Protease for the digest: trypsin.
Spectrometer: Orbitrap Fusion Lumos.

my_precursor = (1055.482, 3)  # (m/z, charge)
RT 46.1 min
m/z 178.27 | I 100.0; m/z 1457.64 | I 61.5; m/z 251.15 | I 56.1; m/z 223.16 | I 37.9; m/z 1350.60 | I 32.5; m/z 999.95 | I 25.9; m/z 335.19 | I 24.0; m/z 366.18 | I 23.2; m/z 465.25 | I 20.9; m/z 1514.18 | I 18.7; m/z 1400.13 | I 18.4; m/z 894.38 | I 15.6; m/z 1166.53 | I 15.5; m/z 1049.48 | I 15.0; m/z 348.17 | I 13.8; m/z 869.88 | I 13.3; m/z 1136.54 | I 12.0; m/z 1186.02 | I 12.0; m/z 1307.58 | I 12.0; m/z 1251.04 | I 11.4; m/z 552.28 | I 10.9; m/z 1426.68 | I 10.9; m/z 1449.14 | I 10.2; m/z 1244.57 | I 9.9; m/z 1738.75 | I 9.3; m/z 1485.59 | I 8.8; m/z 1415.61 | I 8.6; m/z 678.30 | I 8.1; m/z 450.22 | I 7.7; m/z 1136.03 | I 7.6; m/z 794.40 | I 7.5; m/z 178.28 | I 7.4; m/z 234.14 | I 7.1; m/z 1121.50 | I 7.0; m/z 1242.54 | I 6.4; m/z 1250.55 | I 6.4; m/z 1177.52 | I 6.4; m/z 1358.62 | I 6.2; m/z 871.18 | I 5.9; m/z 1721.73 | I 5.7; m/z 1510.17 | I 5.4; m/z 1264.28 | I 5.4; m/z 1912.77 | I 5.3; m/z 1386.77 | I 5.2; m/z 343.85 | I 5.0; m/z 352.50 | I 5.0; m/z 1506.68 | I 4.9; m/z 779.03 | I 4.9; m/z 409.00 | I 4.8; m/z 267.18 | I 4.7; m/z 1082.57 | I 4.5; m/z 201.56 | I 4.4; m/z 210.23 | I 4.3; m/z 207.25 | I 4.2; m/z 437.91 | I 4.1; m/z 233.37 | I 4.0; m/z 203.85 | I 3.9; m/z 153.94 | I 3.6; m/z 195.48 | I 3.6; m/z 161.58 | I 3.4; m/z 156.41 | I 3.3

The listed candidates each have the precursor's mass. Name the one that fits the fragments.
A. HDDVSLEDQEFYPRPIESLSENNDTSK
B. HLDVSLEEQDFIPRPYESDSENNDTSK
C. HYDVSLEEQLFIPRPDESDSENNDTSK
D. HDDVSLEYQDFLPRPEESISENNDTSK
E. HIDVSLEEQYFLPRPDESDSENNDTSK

Answer B: HLDVSLEEQDFIPRPYESDSENNDTSK. Number of matched b and y ions: 8 for A, 25 for B, 8 for C, 8 for D and 19 for E.

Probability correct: 99%
Marked peaks:
1457.64	y25++
251.15	b2
223.16	a2
1350.60	y23++
999.95	y17++
335.19	y3
366.18	b3
465.25	b4
1514.18	y26++
1400.13	y24++
894.38	y8
1166.53	b10
1049.48	parent-H2O+++
348.17	b3-H2O
869.88	y15++
1136.54	b19++ iso1
1186.02	y20++
1251.04	y21++ iso1
552.28	b5
1426.68	b12
1449.14	y25-NH3++
1738.75	y15
1485.59	y13
1415.61	b24++
678.30	y6
450.22	y4
1136.03	b19++
794.40	b7
234.14	y2
1121.50	y19++
1250.55	y21++
1721.73	y15-NH3